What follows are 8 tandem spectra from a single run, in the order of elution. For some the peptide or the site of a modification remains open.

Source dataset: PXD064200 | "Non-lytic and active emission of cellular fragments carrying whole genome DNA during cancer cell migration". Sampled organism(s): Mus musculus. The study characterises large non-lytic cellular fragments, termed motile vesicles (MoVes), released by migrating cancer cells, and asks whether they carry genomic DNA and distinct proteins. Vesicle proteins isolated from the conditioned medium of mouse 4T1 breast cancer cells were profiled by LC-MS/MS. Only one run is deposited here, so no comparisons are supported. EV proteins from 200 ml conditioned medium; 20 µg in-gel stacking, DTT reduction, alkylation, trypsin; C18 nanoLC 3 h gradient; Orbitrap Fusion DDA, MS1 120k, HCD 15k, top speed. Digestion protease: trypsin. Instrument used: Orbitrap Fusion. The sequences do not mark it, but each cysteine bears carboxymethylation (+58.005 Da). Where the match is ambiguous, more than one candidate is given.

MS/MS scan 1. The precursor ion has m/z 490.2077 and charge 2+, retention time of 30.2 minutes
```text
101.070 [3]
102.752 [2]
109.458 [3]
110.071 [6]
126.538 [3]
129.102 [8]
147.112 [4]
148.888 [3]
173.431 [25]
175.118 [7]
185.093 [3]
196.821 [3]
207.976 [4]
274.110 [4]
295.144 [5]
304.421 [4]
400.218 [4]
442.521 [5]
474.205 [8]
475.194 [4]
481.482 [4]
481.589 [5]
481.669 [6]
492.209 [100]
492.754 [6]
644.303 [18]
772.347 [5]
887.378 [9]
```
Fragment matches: -
Call: no confident match
Observed mass: 978.401 Da

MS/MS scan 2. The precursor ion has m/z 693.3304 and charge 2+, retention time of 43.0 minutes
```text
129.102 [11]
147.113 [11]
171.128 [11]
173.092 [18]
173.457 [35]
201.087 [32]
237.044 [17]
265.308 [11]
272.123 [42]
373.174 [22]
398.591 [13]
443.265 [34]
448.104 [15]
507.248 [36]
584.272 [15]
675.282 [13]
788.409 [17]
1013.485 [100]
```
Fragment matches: -
Call: not identified
Observed mass: 1384.646 Da

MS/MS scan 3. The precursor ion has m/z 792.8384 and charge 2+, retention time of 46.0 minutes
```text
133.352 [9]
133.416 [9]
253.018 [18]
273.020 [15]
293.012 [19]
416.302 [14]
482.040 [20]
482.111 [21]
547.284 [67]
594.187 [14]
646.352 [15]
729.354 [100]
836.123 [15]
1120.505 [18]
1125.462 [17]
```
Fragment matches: 547.284 [y5], 646.352 [y6], 1120.505 [y10]
Call: SETM(ox)ETEDVPTSSR
Assignment confidence: low
Alternative assignments: none found
Observed mass: 1583.662 Da

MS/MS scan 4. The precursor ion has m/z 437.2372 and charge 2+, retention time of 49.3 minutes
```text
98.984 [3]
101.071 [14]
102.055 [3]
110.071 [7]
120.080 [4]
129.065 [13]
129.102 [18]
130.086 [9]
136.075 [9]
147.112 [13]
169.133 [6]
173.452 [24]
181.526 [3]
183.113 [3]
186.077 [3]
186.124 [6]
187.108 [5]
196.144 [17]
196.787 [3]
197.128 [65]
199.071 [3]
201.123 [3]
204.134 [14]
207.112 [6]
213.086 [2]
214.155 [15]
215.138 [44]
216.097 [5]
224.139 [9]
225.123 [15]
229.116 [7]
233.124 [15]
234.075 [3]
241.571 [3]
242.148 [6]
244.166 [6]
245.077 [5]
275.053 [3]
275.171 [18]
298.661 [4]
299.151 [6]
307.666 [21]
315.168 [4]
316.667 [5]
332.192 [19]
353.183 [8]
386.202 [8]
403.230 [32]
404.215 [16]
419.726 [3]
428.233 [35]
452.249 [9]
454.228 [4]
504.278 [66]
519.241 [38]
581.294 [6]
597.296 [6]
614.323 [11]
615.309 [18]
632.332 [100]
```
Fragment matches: 101.071 [a1], 102.055 [imm E], 129.065 [internal AG], 129.102 [y1-H2O], 130.086 [y1-NH3], 147.112 [y1], 186.124 [y2-H2O], 187.108 [y2-NH3], 201.123 [internal LD-CO], 204.134 [y2], 214.155 [a2], 224.139 [b2-H2O], 225.123 [b2-NH3], 229.116 [internal LD], 242.148 [b2], 245.077 [internal DE], 275.171 [y3], 307.666 [y6-H2O^2], 316.667 [y6^2], 386.202 [y4-H2O], 404.215 [y4], 428.233 [p-H2O^2], 452.249 [b4-H2O], 519.241 [y5], 581.294 [b5-H2O], 614.323 [y6-H2O], 615.309 [y6-NH3], 632.332 [y6]
Call: QILDEAGK
Assignment confidence: fairly high
Alternative assignments: none found
Chemical formula: C37H64N10O14
Theoretical neutral mass: 872.4603 Da
Intensity explained: 53%
Bond coverage: 6 of 7
Observed mass: 872.460 Da
Order not fixed by the main ion series: Q1-I2

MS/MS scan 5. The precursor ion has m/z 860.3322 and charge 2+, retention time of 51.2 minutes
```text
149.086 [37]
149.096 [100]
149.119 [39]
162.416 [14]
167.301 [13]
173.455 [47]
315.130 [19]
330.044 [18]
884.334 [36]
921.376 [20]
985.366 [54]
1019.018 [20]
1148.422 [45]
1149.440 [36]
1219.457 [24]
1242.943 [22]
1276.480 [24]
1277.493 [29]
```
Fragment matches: 985.366 [y8], 1148.422 [y9], 1219.457 [y10], 1276.480 [y11], 1277.493 [y11 iso1]
Call: EADQGAYTCEAM(ox)NSR
Assignment confidence: fairly high
Alternative assignments: none found
Chemical formula: C66H102N20O30S2
Theoretical neutral mass: 1718.6512 Da
Intensity explained: 30%
Bond coverage: 4 of 14
Observed mass: 1718.650 Da
Order not fixed by the main ion series: E1-Q4, T8-R15

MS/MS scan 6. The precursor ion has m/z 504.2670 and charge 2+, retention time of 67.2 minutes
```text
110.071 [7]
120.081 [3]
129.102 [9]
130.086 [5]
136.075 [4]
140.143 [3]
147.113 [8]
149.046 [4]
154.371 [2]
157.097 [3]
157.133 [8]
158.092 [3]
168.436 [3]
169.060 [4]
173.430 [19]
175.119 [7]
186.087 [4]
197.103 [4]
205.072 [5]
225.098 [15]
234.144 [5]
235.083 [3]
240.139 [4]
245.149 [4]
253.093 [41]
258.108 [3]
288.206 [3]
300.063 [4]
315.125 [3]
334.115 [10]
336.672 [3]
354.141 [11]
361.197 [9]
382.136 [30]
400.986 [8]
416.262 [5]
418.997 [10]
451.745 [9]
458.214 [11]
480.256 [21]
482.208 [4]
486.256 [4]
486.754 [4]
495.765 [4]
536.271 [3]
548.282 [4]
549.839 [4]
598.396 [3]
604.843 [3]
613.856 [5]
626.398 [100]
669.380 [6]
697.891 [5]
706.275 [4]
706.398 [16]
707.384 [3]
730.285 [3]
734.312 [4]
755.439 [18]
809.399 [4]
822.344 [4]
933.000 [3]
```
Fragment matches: -
Call: no peptide assigned
Observed mass: 1006.519 Da

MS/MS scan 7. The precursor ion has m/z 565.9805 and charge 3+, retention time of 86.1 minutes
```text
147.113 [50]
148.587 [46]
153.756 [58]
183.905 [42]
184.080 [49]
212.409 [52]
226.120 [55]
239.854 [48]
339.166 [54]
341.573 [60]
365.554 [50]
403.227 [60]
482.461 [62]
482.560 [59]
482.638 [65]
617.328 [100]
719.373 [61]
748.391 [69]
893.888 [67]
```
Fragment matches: -
Call: not identified
Observed mass: 1694.920 Da

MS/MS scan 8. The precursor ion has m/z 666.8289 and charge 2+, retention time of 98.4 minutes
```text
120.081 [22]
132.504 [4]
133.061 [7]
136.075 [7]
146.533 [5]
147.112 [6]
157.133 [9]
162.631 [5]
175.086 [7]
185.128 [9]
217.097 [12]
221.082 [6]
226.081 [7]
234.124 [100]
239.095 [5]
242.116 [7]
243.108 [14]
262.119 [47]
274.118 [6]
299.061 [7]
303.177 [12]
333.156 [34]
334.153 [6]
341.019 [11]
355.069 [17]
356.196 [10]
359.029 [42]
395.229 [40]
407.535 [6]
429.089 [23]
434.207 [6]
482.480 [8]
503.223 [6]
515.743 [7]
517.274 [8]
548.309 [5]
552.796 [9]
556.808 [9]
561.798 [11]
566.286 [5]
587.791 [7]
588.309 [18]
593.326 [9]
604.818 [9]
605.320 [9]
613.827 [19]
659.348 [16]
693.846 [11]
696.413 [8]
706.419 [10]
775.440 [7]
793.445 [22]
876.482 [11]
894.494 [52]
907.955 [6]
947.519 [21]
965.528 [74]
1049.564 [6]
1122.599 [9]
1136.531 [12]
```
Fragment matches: -
Call: unassigned
Observed mass: 1331.643 Da